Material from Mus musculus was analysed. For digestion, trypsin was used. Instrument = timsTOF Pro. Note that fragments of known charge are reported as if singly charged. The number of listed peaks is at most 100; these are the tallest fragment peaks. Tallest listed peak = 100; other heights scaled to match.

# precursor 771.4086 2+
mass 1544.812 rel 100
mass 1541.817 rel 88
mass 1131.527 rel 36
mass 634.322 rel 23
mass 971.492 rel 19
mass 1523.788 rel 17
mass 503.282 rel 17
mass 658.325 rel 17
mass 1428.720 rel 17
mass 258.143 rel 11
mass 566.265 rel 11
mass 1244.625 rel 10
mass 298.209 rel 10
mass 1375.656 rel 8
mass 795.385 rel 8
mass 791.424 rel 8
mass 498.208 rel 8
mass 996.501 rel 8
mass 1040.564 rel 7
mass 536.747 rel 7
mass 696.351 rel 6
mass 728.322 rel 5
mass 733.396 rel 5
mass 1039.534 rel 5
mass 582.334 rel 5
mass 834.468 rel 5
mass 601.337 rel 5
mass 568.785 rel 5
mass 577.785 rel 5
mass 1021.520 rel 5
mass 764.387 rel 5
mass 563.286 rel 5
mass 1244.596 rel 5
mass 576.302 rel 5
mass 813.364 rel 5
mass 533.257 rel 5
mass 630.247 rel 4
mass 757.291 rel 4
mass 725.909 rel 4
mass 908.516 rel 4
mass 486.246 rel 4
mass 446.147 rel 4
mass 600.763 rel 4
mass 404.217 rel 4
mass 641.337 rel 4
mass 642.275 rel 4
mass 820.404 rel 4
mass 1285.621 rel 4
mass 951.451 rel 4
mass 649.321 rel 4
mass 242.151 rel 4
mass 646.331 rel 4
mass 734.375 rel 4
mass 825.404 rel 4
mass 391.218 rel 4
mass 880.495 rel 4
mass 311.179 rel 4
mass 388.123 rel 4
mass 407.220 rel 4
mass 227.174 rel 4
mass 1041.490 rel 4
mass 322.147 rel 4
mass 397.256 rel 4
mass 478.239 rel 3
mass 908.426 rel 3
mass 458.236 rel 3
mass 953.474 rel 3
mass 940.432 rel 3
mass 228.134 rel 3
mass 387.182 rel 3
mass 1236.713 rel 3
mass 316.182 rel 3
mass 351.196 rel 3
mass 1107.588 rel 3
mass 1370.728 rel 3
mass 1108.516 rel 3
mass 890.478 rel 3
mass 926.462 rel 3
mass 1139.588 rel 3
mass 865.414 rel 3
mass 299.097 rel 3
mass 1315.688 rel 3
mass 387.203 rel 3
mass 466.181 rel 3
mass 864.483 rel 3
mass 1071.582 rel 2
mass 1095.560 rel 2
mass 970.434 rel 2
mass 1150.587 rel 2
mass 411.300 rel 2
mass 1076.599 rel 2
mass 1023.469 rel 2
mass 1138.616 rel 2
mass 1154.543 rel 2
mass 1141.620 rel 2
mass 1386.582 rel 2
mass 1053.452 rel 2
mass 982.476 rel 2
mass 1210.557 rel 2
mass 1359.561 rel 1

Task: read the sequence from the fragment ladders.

Neutral precursor mass: 1540.803 Da, from m/z 771.4086 at charge 2+.

Beginning at water plus a proton (19.018), read the y ions from the C-terminus:
y(n) 404.217: +385.199 = a stretch that the mass alone does not identify
y(n) 503.282: +99.065 = V
y(n) 634.322: +131.040 = M
y(n) 733.396: +99.074 = V
y(n) 971.492: +238.096 = maybe H + T; order not shown
y(n) 1131.527: +160.035 = C(+57.02)
y(n) 1244.625: +113.098 = L/I
The whole peptide (MH+) lies 297.18 above the last y ion, matching a stretch that the mass alone does not identify

Starting from a proton (1.007), the b series reads from the N-terminus:
b2 227.174: +226.167 = tentatively L/I + L/I
b3 298.209: +71.035 = A
b4 411.300: +113.091 = L/I
b(n) 908.516: +497.216 = a stretch that the mass alone does not identify
b(n) 1138.616: +230.100 = maybe E + T, or M + V; order not shown
Step from the final b ion to the whole peptide (MH+ - H2O): 385.18 = a stretch that the mass alone does not identify

Reading, N- to C-terminus: <226.167>ALC[Carbamidomethyl]<238.096>VMV<385.199> (unresolved stretches are given as masses). Mass does not tell L from I, so L stands for either.

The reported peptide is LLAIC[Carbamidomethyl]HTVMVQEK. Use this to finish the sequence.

226.167 Da is LL, whose residues add up to 226.168.
238.096 Da is HT, whose residues add up to 238.107.
385.199 Da is QEK, whose residues add up to 385.196.
Whole peptide: calculated 1540.811 Da, measured 1540.803.

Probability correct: 0.99
Identified fragments:
mz,ion
227.174,b_2
258.143,y_2-18
298.209,b_3
387.182,y_3-17
404.217,y_3
411.300,b_4
486.246,y_8(2+)
498.208,int C[Carbamidomethyl]HTV
503.282,y_4
566.265,y_9(2+)
634.322,y_5
649.321,y_11-18(2+)
658.325,y_11(2+)
733.396,y_6
791.424,b_7-18
890.478,b_8-18
908.516,b_8
953.474,y_8-18
971.492,y_8
1021.520,b_9-18
1039.534,b_9
1131.527,y_9
1138.616,b_10
1244.625,y_10
1428.720,y_12
1541.817,precursor